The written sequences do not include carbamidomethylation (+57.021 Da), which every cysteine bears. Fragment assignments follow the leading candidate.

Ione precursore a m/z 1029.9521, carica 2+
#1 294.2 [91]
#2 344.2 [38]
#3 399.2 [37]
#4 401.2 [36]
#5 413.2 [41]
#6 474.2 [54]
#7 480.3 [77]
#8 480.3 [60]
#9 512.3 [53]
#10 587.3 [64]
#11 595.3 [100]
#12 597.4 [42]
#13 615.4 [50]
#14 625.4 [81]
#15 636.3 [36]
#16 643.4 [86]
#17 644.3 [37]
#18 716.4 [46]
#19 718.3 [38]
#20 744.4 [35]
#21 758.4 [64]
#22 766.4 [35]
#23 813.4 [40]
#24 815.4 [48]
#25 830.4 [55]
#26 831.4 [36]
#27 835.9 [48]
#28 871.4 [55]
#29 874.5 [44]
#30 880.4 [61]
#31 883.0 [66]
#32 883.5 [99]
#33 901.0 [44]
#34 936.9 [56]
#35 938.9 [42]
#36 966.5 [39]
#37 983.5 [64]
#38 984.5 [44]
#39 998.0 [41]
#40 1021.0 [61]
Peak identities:
ion	m/z
y_2 +M[+15.9949]K	294.2
y_3 +W	480.3
y_4 +D	595.3
y_5 +Y	758.4
y_15^2+	880.4
y_16^2+ +L	936.9
b_6	643.4
b_5-H2O	512.3
b_6-H2O	625.4
b_10-H2O	983.5
prec-H2O^2+	1021.0
b_6 M+1	644.3
b_10-H2O M+1	984.5
Assignment: SVLDDLGETADGQYDWM[+15.9949]K
Conf.: fair, 65%
Neutral mass: 2057.890 Da

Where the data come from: Species sampled: Saccharomyces cerevisiae. Recorded for this sample: strain: BY4741; material: isolated vacuoles; genotype: wild type; time: stationary phase. Proteins were subjected to digestion with trypsin. MS2 resolution: low (0.5 m/z tolerance).